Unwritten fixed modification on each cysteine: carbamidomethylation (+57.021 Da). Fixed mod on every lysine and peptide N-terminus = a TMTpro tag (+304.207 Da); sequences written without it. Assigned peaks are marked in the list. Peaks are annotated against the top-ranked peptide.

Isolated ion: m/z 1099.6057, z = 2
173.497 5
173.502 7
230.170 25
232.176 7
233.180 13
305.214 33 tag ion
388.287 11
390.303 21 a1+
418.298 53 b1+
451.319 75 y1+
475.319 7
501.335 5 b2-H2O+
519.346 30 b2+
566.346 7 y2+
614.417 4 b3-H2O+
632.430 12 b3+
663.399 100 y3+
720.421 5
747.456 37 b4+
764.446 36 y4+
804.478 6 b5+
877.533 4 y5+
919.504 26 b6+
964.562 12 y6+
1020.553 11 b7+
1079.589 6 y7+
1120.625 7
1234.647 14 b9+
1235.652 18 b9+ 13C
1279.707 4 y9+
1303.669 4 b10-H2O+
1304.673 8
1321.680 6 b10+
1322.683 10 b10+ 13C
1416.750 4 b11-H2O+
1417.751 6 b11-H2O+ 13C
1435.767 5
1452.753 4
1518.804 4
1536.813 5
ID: LTLDGDTVDSITPDK [0.99]
PTMs: only the fixed ones; Calculated monoisotopic mass: 2197.1975 Da; Matched intensity: 83%; Cleavages seen: 14 of 14; Source protein: DDHD domain containing 1 (Ddhd1, A0A8I5ZSB2); Stretches of unproven order: none

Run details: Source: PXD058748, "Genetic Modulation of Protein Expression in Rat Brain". Organism of origin: Rattus norvegicus. The sample: material: whole brain. Digestion was done with trypsin. For these measurements the instrument was Orbitrap Fusion and fragmentation was done by HCD.